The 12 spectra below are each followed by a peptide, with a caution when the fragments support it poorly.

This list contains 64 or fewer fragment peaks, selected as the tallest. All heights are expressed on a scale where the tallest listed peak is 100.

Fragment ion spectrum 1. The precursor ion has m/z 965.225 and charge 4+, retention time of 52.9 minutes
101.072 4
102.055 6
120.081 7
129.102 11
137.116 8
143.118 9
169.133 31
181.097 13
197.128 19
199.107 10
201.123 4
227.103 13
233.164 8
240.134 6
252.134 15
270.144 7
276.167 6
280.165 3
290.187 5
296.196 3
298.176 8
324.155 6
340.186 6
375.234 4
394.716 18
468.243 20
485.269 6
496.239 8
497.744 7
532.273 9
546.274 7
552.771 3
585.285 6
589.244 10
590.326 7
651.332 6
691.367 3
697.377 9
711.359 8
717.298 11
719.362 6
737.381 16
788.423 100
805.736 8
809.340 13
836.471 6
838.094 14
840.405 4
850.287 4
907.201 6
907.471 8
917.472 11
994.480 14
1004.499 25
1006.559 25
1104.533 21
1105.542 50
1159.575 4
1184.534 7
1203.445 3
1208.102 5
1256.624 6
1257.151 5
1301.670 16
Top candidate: SSVKT(ph)PEPVVPTAPELQPSTSTDQPVTSEPTSQVTR (uncertain, 55%); or S(ph)SVKTPEPVVPTAPELQPSTSTDQPVTSEPTSQVTR (outside chance, 15%); or SS(ph)VKTPEPVVPTAPELQPSTSTDQPVTSEPTSQVTR (outside chance, 15%)
Localization is not certain.
Protein match: Mediator of DNA damage checkpoint protein 1 (MDC1, Q14676)
Peaks accounted for (best match): 101.072 Imm-Q; 102.055 Imm-E; 169.133 internal PV-CO; 181.097 internal PT-H2O; 197.128 internal PV; 199.107 internal PT; 201.123 internal VT; 227.103 internal PE; 252.134 internal PTA-H2O; 270.144 internal PTA; 276.167 y2; 280.165 internal VPT-H2O; 296.196 internal PVV; 298.176 internal VPT; 324.155 internal PEP; 340.186 internal PEL; 375.234 y3; 394.716 y7^2+; 468.243 internal PELQ; 485.269 b5-H3PO4; 496.239 internal PTAPE; 552.771 b10^2+; 589.244 internal PSTSTD; 590.326 y5; 651.332 y12^2+; 691.367 y6; 711.359 b7-H3PO4; 788.423 y7; 809.340 b7; 917.472 y8; 1004.499 y9; 1006.559 b10-H3PO4; 1104.533 b10; 1105.542 y10; 1301.670 y12

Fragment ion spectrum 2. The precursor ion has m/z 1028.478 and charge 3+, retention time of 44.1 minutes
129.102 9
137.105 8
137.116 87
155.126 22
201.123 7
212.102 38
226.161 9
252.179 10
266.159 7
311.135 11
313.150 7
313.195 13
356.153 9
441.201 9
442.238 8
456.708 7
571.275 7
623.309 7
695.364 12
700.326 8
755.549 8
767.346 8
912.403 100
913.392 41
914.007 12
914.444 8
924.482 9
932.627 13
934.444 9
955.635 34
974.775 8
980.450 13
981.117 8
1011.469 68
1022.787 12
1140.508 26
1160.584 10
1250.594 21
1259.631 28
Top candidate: SGPNTQNEDIEK(+8)EVK(+8)EEIDPDEEESAK(+8) (probable, 90%)
Protein match: Ribosome biogenesis protein BMS1 homolog (BMS1, Q14692); Order not fixed by the main ion series: S1-N4, T5-E17, I18-D19, P20-D21
Peaks accounted for: 137.116 y1-H2O; 155.126 y1; 226.161 y2; 313.150 internal PNT; 313.195 y3; 356.153 b4; 442.238 y4; 456.708 y8^2+; 571.275 y5; 700.326 y6; 912.403 y8; 1022.787 parent-NH3^3+; 1140.508 y10

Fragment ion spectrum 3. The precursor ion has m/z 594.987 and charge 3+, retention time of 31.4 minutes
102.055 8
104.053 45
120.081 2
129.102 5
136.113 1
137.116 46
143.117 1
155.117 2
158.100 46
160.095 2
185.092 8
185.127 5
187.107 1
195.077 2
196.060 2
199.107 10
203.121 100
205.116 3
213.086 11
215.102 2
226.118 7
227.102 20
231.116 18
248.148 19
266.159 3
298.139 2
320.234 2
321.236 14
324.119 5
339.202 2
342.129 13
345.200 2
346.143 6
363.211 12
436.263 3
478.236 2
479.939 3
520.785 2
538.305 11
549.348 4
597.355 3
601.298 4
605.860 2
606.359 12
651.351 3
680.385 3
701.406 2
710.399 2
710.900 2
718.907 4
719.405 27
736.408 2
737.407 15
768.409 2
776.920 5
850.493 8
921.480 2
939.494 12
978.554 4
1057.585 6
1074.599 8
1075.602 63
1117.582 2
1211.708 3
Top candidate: no peptide assigned

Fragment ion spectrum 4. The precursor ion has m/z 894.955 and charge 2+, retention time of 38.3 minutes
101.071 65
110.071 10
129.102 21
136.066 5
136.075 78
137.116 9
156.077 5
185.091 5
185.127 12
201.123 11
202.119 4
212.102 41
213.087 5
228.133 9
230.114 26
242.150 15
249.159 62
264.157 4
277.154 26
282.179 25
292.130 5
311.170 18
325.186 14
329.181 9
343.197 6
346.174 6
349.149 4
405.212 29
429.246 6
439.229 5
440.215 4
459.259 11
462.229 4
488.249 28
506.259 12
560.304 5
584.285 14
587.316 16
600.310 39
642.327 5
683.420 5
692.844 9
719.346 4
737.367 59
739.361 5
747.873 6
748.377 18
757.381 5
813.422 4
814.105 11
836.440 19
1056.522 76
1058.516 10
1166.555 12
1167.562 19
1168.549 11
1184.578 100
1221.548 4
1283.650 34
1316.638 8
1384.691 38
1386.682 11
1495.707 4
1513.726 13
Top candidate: YLQTVQYGVHGNFPR(+10) (secure, 99%)
Protein match: Helicase-like transcription factor (HLTF, Q14527); Order not fixed by the main ion series: Y7-G8, G11-N12
Peaks accounted for: 101.071 Imm-Q; 110.071 Imm-H; 136.075 Imm-Y; 185.127 y1; 201.123 internal TV; 202.119 internal QT-CO; 212.102 internal QT-H2O; 228.133 internal VQ; 230.114 internal QT; 242.150 internal LQ; 249.159 a2; 277.154 b2; 282.179 y2; 292.130 internal QY; 311.170 internal QTV-H2O; 325.186 internal LQT-H2O; 329.181 internal QTV; 343.197 internal LQT; 349.149 internal QYG; 405.212 b3; 429.246 y3; 488.249 b4-H2O; 506.259 b4; 584.285 y10-NH3^2+; 587.316 b5-H2O; 600.310 y5; 642.327 y11^2+; 737.367 y6; 747.873 y13-H2O^2+; 813.422 y14^2+; 836.440 y7; 1056.522 y9; 1167.562 y10-NH3; 1184.578 y10; 1283.650 y11; 1384.691 y12

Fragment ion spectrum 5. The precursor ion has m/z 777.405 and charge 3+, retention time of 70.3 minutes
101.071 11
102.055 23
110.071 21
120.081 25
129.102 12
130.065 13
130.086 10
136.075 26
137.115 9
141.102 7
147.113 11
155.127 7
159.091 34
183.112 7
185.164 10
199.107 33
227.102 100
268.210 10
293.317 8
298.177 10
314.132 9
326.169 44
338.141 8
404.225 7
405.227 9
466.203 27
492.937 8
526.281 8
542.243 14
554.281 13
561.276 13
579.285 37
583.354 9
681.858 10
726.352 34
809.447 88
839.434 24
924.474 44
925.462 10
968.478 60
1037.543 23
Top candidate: EAHQLFLEPEVLDPESVELK(+8) (secure, 99%)
Protein match: Flap endonuclease 1 (FEN1, P39748); Order not fixed by the main ion series: E1-H3, P9-V11, P14-E15, S16-E18
Peaks accounted for: 101.071 Imm-Q; 102.055 a1; 110.071 Imm-H; 120.081 Imm-F; 137.115 y1-H2O; 155.127 y1; 199.107 internal EP-CO; 227.102 internal EP; 268.210 y2; 314.132 internal PES; 326.169 internal PEV; 338.141 b3; 405.227 y7^2+; 466.203 b4; 542.243 internal PESVE; 554.281 internal PEVLD; 561.276 b5-H2O; 579.285 b5; 583.354 y5; 681.858 y12^2+; 726.352 b6; 809.447 y7; 839.434 b7; 924.474 y8; 968.478 b8; 1037.543 y9

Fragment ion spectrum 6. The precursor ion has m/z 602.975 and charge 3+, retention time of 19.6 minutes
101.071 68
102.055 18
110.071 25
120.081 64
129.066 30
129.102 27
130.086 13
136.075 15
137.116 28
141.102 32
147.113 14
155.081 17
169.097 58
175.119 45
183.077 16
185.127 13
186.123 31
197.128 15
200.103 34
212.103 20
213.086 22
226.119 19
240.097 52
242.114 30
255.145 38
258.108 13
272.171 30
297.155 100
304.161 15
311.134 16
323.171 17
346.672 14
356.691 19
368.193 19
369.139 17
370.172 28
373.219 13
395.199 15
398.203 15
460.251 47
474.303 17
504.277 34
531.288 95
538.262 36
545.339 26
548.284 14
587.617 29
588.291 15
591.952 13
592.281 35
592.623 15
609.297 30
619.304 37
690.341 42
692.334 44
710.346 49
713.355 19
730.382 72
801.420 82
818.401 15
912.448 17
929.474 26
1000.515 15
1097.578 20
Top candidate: (cam)-SPAGPAATPAQAQAASTPR (favoured, 65%)
Peaks accounted for: 101.071 Imm-Q; 175.119 y1; 226.119 internal PAG; 242.114 b2; 255.145 y2-NH3; 272.171 y2; 297.155 internal PAQ; 323.171 internal PAGP; 356.691 y7-H2O^2+; 368.193 internal PAQA; 370.172 b4; 373.219 y3; 398.203 internal TPAQ; 460.251 y4; 531.288 y5; 538.262 b6; 609.297 b7; 692.334 b8-H2O; 710.346 b8; 713.355 y7-NH3; 730.382 y7; 801.420 y8; 912.448 y9-NH3; 929.474 y9; 1000.515 y10; 1097.578 y11

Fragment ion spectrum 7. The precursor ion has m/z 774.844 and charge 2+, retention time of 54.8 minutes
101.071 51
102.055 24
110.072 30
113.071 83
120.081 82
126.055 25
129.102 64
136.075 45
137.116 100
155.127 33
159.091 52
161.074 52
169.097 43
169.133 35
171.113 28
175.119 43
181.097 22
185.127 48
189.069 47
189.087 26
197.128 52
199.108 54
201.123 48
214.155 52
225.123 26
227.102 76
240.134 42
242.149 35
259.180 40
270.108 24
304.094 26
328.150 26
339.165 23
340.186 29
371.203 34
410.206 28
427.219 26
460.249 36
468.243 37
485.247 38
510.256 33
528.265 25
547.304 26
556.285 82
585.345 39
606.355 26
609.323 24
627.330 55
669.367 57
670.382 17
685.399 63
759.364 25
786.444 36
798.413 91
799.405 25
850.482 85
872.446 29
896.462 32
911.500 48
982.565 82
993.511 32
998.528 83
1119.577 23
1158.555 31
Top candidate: GMDSC(cam)SLEIANWR(+10) (secure, 99%)
Protein match: Kinesin-like protein KIF22 (KIF22, Q14807); Order not fixed by the main ion series: G1-M2
Peaks accounted for: 102.055 Imm-E; 159.091 Imm-W; 161.074 a2; 185.127 y1; 189.069 b2; 304.094 b3; 371.203 y2; 485.247 y3; 556.285 y4; 669.367 y5; 798.413 y6; 911.500 y7; 998.528 y8; 1158.555 y9

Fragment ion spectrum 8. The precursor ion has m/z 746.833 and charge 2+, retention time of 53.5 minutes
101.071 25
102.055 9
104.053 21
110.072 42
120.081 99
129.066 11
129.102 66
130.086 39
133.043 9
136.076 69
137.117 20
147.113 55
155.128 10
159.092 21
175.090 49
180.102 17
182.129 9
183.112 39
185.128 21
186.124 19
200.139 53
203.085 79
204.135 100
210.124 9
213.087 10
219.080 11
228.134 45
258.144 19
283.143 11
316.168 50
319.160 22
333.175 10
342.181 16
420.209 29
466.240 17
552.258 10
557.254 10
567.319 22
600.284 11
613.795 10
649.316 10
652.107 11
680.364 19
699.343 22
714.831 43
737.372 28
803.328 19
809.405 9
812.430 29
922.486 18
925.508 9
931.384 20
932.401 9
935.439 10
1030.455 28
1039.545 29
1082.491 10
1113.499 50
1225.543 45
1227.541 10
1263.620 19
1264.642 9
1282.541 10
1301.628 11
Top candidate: MAIM(ox)VQSPMFDGK, carrying a sodium ion in place of a proton (+21.982 Da) at an undetermined site (probable, 90%)
Protein match: Poly [ADP-ribose] polymerase 1 (PARP1, P09874)
Peaks accounted for: 101.071 Imm-Q; 104.053 Imm-M; 120.081 Imm-F; 129.102 y1-H2O; 130.086 y1-NH3; 147.113 y1; 175.090 a2; 186.124 y2-H2O; 203.085 b2; 204.135 y2; 316.168 b3; 714.831 parent-CH4SO^2+; 803.328 y7; 931.384 y8; 1030.455 y9; 1113.499 y10-CH4SO

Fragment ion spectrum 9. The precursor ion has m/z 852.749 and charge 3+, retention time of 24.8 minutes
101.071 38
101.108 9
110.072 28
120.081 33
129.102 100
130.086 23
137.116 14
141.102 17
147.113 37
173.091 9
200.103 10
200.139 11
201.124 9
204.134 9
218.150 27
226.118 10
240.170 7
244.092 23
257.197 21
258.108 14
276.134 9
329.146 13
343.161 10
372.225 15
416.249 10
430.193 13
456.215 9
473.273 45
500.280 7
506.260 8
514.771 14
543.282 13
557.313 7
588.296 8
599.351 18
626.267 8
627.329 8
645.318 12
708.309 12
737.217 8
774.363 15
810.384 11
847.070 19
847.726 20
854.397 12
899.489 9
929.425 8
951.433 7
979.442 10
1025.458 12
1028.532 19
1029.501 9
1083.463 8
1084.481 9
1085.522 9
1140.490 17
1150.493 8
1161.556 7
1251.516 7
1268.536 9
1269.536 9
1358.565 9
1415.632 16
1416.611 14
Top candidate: KKDQVTAQEIFQDNHED(cam)GPTAK (uncertain, 45%); or KKDQVTAQEIFQDNHE(cam)DGPTAK (outside chance, 30%)
Localization is not certain.
Peaks accounted for (best match): 101.071 Imm-Q; 101.108 a1; 110.072 Imm-H; 120.081 Imm-F; 129.102 b2^2+; 130.086 y1-NH3; 147.113 y1; 173.091 internal TA; 200.103 internal AQ; 200.139 y2-H2O; 201.124 y2-NH3; 218.150 y2; 240.170 b2-NH3; 244.092 internal DQ; 257.197 b2; 258.108 internal QE; 276.134 internal FQ; 329.146 internal AQE; 343.161 internal DQV; 372.225 b3; 416.249 y4; 430.193 internal TAQE; 456.215 y8^2+; 473.273 y5; 500.280 b4; 506.260 b9-NH3^2+; 514.771 b9^2+; 599.351 b5; 626.267 y11-NH3^2+; 645.318 y6; 708.309 y12^2+; 774.363 y7; 847.070 parent-NH3^3+; 899.489 b8; 979.442 y17^2+; 1025.458 y9; 1028.532 b9; 1140.490 y10; 1251.516 y11-NH3; 1268.536 y11; 1269.536 y11 iso1; 1415.632 y12

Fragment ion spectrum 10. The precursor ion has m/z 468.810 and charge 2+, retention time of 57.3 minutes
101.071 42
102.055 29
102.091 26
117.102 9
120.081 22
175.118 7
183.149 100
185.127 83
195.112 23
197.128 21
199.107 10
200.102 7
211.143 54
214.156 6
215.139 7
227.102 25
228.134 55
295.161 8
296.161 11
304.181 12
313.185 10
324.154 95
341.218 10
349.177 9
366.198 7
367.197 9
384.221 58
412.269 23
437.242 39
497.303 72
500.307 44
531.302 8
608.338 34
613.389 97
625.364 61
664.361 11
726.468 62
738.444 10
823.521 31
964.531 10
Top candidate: IPLLTTIR(+10) (secure, 99%)
Protein match: WD repeat-containing protein 76 (WDR76, Q9H967); Order not fixed by the main ion series: T5-I7
Peaks accounted for: 183.149 a2; 185.127 y1; 211.143 b2; 412.269 y7^2+; 500.307 y4; 613.389 y5; 726.468 y6; 823.521 y7

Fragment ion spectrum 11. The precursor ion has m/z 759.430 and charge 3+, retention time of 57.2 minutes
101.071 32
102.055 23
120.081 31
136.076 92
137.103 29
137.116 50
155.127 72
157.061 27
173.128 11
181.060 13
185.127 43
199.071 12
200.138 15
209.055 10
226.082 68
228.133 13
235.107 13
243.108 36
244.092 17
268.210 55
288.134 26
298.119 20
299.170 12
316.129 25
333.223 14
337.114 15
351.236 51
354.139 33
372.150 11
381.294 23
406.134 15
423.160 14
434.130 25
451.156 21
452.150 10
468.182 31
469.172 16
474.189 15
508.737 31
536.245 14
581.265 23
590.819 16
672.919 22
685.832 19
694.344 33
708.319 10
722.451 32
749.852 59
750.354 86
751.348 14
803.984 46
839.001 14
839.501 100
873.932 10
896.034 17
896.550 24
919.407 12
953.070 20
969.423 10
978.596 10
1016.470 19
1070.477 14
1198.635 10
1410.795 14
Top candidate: ENQNIAYVSLR(+10)PAQTTVLIK(+8) (secure, 99%)
Protein match: WD repeat-containing protein 76 (WDR76, Q9H967); Order not fixed by the main ion series: E1-N2, S9-R11, P12-V17
Peaks accounted for: 101.071 Imm-Q; 102.055 a1; 136.076 Imm-Y; 137.116 y1-H2O; 155.127 y1; 185.127 internal IA; 200.138 internal NI-CO; 226.082 b2-H2O; 228.133 internal NI; 235.107 internal AY; 243.108 internal NQ; 244.092 b2; 268.210 y2; 299.170 internal NIA; 333.223 y6-NH3^2+; 354.139 b3-H2O; 372.150 b3; 381.294 y3; 468.182 b4-H2O; 469.172 b4-NH3; 581.265 b5-H2O; 672.919 y12^2+; 722.451 y13^2+; 803.984 y14^2+; 839.501 y15^2+; 896.034 y16^2+; 953.070 y17^2+; 978.596 y9

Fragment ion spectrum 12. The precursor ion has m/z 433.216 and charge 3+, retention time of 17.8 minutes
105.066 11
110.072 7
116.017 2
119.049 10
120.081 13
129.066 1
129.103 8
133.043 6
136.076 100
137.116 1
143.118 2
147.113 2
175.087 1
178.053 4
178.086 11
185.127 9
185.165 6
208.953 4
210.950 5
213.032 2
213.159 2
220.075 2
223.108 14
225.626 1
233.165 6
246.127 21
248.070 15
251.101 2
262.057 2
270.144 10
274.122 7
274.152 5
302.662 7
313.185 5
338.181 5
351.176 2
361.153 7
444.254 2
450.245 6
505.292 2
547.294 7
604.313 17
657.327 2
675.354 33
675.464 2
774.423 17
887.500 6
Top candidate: YSC(cam)LVAGPHQR(+10) (secure, 99%)
Protein match: DNA-directed RNA polymerase I subunit RPA43 (POLR1F, Q3B726); Order not fixed by the main ion series: Y1-S2
Peaks accounted for: 110.072 Imm-H; 129.066 internal AG; 133.043 Imm-C(cam); 136.076 Imm-Y; 185.127 y1; 185.165 internal LV-CO; 213.159 internal LV; 220.075 internal SC(cam)-CO; 223.108 a2; 225.626 y3^2+; 246.127 internal C(cam)L-CO; 248.070 internal SC(cam); 251.101 b2; 274.122 internal C(cam)L; 274.152 y4^2+; 302.662 y5^2+; 313.185 y2; 338.181 y6^2+; 361.153 internal SC(cam)L; 444.254 y8^2+; 450.245 y3; 547.294 y4; 604.313 y5; 675.354 y6; 774.423 y7; 887.500 y8

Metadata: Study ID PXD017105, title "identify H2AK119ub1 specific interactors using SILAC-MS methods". Biological source: Homo sapiens. Peptides were produced with trypsin as the protease. Setup: Q Exactive, HCD.